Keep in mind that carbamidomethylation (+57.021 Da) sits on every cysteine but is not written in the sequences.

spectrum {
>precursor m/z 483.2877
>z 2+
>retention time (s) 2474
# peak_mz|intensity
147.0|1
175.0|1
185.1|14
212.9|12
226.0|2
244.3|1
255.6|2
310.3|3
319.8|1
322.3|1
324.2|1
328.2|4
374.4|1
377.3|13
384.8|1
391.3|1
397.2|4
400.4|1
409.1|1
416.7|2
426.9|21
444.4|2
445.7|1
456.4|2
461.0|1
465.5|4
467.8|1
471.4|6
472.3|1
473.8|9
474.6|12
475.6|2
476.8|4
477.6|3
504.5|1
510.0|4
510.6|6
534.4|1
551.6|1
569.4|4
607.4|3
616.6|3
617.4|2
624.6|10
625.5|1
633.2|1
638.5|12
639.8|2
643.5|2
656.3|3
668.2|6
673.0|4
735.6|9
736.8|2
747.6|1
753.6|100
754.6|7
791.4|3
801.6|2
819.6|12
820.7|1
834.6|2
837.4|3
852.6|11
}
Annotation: 185.1 = a2, 212.9 = b2, 328.2 = b3, 377.3 = y6++, 397.2 = y3, 426.9 = y7++, 474.6 = precursor-H2O++, 569.4 = b5, 638.5 = y5, 656.3 = b6, 735.6 = y6-H2O, 753.6 = y6, 754.6 = y6 isotope, 819.6 = b7, 820.7 = b7 isotope, 834.6 = y7-H2O, 852.6 = y7
Ranked matches:
1. IVDKLSYK - almost certain
Modifications: none
Theoretical neutral mass: 964.5593 Da
Precursor neutral mass: 964.561 Da

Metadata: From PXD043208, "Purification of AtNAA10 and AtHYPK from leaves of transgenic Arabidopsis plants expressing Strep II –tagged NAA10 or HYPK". The biological material was derived from Arabidopsis thaliana. Digestion protease: trypsin. The instrument in this experiment was Q Exactive HF; ions were fragmented by CID. Fragment tolerance: 0.5 m/z.